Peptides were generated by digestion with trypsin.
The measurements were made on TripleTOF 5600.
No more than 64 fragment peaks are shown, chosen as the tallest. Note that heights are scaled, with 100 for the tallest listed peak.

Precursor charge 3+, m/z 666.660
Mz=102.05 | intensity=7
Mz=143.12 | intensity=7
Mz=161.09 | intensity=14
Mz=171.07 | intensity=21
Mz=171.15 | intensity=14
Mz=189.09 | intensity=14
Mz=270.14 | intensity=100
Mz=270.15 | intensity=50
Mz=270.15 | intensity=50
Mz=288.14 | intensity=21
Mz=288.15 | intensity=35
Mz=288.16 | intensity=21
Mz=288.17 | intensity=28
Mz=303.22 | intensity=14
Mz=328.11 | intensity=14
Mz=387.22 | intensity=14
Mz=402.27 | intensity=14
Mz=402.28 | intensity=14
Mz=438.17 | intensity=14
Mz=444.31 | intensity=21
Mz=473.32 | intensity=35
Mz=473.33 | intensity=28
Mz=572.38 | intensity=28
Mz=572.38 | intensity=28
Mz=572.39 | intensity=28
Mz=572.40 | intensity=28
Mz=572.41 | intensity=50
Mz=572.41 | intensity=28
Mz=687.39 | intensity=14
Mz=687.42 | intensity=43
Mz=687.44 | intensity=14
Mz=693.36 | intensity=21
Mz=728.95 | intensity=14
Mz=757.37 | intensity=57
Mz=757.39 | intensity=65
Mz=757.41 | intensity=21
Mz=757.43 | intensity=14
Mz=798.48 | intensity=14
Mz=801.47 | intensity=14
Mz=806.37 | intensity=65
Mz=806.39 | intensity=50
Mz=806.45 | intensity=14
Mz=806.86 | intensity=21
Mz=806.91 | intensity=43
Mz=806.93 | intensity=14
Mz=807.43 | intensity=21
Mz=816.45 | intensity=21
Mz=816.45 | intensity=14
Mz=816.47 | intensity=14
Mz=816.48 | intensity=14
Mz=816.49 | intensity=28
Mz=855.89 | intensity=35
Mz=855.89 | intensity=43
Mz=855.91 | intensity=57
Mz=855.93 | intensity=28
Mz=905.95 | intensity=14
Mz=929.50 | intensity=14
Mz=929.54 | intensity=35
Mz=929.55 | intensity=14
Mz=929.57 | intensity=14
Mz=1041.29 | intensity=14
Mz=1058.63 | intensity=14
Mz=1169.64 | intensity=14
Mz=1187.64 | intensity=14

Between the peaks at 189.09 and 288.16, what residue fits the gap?
Spacing 99.07 -> valine (V), residue mass 99.07.

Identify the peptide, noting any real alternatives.
TSVVGAT(+79.97)DEELEDVAVRK, firm

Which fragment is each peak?
171.07 = b2-H2O; 189.09 = b2; 270.14 = b3-H2O; 288.16 = b3; 387.22 = b4; 402.28 = y3; 473.32 = y4; 572.38 = y5; 687.42 = y6; 693.36 = y12-H3PO4++; 757.37 = y14-H3PO4++; 806.37 = y14++; 806.91 = y15-H3PO4++; 816.45 = y7; 855.89 = y15++; 929.54 = y8; 1187.64 = y10